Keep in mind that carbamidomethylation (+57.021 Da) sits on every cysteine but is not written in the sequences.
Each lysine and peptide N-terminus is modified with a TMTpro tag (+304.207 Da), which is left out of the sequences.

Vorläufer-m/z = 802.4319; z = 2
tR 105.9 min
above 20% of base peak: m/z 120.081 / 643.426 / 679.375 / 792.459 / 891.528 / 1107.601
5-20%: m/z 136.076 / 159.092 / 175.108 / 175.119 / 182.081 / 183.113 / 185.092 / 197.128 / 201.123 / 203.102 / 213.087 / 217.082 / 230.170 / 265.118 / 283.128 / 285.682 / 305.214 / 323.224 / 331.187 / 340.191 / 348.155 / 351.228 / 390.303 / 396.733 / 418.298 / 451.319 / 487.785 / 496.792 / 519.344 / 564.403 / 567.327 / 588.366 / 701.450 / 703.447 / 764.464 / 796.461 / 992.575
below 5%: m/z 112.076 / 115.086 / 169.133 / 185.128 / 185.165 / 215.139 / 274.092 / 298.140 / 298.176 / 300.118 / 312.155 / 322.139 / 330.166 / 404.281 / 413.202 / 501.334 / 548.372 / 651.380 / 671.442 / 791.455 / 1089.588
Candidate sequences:
  LTCLVTDLTTY, probability 99%
Mods: only the fixed ones | Chemical formula: C65[13C]7H119N13[15N]2O23S | Calculated mass: 1602.8500 Da | Mass error: -0.4 ppm | Cleavages seen: 9 of 10 | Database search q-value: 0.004 | Observed mass: 1602.849 Da | Cleavage: one end was not made by the enzyme | Order not shown by the fragments: L8-T9
Fragment matches: [(136.076, "imm Y"), (175.108, "internal TT-CO"), (182.081, "y(1)"), (183.113, "internal VT-H2O"), (185.092, "internal TT-H2O"), (197.128, "internal LT-H2O"), (201.123, "internal VT"), (203.102, "internal TT"), (215.139, "internal LT"), (217.082, "internal TD"), (265.118, "y(2)-H2O"), (283.128, "y(2)"), (305.214, "whole tag"), (312.155, "internal TDL-H2O"), (330.166, "internal TDL"), (390.303, "a(1)"), (418.298, "b(1)"), (501.334, "b(2)-H2O"), (519.344, "b(2)"), (651.380, "a(3)"), (679.375, "b(3)"), (764.464, "a(4)"), (792.459, "b(4)"), (891.528, "b(5)"), (992.575, "b(6)"), (1089.588, "b(7)-H2O"), (1107.601, "b(7)")]

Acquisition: Sampled organism(s): Homo sapiens. The proteins underwent trypsin digestion. Instrument: Orbitrap Exploris 480 (fragmentation by HCD).